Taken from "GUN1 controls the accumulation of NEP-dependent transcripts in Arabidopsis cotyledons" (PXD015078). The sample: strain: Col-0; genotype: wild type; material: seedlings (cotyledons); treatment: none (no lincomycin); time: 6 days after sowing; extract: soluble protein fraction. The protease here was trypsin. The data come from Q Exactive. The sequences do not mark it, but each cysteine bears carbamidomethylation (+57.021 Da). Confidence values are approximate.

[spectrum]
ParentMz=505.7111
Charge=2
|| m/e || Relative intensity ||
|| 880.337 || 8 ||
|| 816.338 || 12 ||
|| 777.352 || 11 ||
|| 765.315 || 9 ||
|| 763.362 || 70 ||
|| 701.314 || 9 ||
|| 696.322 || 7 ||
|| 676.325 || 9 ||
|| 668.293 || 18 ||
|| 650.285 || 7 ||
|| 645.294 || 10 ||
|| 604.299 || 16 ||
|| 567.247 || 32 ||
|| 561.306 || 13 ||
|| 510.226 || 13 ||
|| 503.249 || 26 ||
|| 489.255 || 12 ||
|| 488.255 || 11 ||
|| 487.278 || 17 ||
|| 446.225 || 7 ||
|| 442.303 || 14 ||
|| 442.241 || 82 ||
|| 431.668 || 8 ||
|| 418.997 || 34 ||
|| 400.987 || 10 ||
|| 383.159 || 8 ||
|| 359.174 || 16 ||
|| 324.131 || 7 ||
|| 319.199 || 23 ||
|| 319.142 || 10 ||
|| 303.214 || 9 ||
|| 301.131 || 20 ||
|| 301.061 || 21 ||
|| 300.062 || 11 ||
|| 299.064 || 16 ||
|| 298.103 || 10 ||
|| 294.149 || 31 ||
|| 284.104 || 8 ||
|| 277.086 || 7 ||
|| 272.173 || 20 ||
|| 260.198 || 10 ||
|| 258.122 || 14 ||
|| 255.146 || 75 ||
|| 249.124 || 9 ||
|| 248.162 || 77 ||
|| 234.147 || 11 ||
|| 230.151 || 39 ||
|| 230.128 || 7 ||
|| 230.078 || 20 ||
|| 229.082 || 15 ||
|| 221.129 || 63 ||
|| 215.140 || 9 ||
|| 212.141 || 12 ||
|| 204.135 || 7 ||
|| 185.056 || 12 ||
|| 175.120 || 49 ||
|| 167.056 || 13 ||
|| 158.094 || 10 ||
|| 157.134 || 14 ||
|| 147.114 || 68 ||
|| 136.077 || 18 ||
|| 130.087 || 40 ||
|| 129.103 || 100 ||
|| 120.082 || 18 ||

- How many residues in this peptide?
  9 residues.

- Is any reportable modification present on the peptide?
  Yes, the peptide bears acetylation on the N-terminus and oxidation on M8.

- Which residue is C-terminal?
  K, that is, lysine.

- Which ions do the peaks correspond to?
  147.114 y1 +K | 294.149 y2 +M[+15.9949] | 510.226 y4 +SE | 567.247 y5 +G | 668.293 y6 +T | 229.082 b2 +[+42.0106]-AD | 129.103 y1-H2O | 130.087 y1-NH3 | 230.151 y2-CH4SO | 446.225 y4-CH4SO | 503.249 y5-CH4SO | 604.299 y6-CH4SO | 650.285 y6-H2O | 765.315 y7-NH3 | 383.159 y7-NH3^2 | 880.337 y8-NH3

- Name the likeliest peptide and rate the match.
  [+42.0106]-ADNTGSEM[+15.9949]K
Est. probability: 0.99

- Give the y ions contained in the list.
  y1, y2, y4, y5 and y6.

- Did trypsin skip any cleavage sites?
  Count: 0.

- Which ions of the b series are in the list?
  b2.

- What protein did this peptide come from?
  Putative GDP-L-fucose synthase 2 (GER2, Q9LMU0), residues 2 to 10.